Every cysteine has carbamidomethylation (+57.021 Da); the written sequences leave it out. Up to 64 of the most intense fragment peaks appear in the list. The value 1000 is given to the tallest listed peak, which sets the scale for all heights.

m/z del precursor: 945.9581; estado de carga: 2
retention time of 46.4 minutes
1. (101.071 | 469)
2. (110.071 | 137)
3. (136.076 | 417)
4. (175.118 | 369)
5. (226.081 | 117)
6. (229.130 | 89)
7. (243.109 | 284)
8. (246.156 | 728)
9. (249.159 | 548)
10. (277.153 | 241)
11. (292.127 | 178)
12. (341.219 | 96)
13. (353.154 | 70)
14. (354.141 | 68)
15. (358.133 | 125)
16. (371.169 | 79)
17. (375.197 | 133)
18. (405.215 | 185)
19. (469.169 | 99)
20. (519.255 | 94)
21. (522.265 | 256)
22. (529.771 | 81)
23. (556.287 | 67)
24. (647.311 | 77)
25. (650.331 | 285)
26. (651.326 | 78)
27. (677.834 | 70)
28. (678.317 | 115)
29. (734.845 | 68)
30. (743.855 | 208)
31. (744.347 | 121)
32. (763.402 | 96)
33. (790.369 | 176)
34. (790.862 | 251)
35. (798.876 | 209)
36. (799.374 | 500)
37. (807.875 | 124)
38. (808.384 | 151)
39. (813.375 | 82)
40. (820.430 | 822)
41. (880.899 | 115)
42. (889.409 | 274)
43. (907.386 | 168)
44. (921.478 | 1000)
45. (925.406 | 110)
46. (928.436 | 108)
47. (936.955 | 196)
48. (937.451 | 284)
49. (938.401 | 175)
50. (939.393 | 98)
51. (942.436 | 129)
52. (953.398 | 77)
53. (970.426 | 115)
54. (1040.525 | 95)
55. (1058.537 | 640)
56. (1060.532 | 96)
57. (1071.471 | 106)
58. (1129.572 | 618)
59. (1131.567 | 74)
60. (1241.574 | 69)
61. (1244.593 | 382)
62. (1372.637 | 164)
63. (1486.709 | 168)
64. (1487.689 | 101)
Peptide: LYQNQDAHTGLQFEAR
Conf.: 0.99
Mods: none | Molecular formula: C82H123N25O27 | Calculated mass: 1889.9020 Da | Intensity explained: 85% | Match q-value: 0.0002 | Neutral mass: 1889.902 Da | Order not shown by the fragments: none
Ion assignments: {"101.071": "imm. Q", "110.071": "imm. H", "136.076": "imm. Y", "175.118": "y1", "229.130": "y2-NH3", "243.109": "int QN", "246.156": "y2", "249.159": "a2", "277.153": "b2", "292.127": "int YQ", "358.133": "int NQD", "371.169": "int QNQ", "375.197": "y3", "405.215": "b3", "519.255": "b4", "522.265": "y4", "529.771": "y9 2+", "556.287": "y10-H2O 2+", "647.311": "b5", "650.331": "y5", "677.834": "y12-H2O 2+", "678.317": "y12-NH3 2+", "734.845": "y13-H2O 2+", "743.855": "y13 2+", "763.402": "y6", "798.876": "y14-H2O 2+", "799.374": "y14-NH3 2+", "807.875": "y14 2+", "808.384": "y14 2+ M+1", "820.430": "y7", "880.899": "y15-NH3 2+", "889.409": "y15 2+", "921.478": "y8", "936.955": "prec-H2O 2+", "937.451": "prec-NH3 2+", "942.436": "a8", "953.398": "b8-NH3", "970.426": "b8", "1040.525": "y9-H2O", "1058.537": "y9", "1071.471": "b9", "1129.572": "y10", "1241.574": "b11", "1244.593": "y11", "1372.637": "y12", "1486.709": "y13"}

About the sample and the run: Enzyme used for proteolysis: trypsin. Instrument: Q Exactive HF, HCD.